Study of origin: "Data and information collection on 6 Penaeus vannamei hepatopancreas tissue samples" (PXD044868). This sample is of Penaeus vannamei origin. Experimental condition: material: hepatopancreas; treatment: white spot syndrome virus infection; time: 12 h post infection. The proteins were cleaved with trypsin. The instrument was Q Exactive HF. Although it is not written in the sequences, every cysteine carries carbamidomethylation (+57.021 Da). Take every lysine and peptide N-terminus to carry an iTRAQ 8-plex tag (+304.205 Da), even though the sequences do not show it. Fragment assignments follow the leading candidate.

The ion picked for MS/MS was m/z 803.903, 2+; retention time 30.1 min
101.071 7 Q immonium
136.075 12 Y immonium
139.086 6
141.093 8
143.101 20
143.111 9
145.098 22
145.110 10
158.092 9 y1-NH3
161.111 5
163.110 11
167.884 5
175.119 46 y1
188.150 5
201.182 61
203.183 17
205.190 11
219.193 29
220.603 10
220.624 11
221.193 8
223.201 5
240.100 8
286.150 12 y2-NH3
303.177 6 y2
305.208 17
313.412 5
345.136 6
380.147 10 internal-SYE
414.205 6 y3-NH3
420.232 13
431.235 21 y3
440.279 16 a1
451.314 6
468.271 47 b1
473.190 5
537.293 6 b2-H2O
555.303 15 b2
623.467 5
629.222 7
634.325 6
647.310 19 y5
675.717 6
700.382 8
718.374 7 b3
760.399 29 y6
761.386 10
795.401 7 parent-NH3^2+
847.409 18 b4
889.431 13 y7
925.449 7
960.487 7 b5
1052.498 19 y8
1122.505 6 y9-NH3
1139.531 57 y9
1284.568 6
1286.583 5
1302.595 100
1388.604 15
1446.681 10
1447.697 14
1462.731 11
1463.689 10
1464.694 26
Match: YSYELSEQQR - 99%
Mods: only the fixed ones
Bond coverage: 8 of 9
Protein's organism: Penaeus vannamei
Measured neutral mass: 1605.791 Da
Residues the ladder does not order: S6-E7